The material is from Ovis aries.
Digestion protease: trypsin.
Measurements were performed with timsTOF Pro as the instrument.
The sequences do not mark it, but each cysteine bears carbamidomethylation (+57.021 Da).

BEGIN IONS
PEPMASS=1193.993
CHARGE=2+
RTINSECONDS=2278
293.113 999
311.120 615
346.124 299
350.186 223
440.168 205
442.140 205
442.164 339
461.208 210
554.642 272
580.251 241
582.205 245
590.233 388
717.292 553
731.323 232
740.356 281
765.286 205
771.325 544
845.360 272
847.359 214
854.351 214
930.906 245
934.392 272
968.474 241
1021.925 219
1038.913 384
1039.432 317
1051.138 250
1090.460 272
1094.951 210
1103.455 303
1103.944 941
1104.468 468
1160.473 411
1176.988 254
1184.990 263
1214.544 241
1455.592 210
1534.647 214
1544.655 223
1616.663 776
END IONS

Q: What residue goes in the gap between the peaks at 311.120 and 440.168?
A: The observed gap, 129.048, agrees with the residue mass of glutamate (E), 129.043.

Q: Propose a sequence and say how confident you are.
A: YYDFQQSTGHPEYPFSEEY
Reliability: very high, 99%
Other possibilities: none found

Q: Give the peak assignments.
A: 311.120 -> y2 | 440.168 -> y3 | 771.325 -> y6 | 934.392 -> y7 | 1160.473 -> y9 | 1455.592 -> y12 | 442.164 -> b3 | 717.292 -> b5 | 845.360 -> b6 | 1090.460 -> b9 | 1616.663 -> b13 | 930.906 -> b15 2+ | 1103.455 -> b18 2+ | 293.113 -> y2-H2O | 1021.925 -> y17-H2O 2+ | 1103.944 -> y18-NH3 2+ | 1094.951 -> b18-NH3 2+ | 1184.990 -> precursor-H2O 2+ | 346.124 -> int(SEE) | 461.208 -> int(PFSE)

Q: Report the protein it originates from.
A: NADP-dependent oxidoreductase domain-containing protein (JEQ12_004309, A0A6P3E956), residues 305 to 323.

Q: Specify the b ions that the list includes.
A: b3, b5, b6, b9, b13, b15 and b18.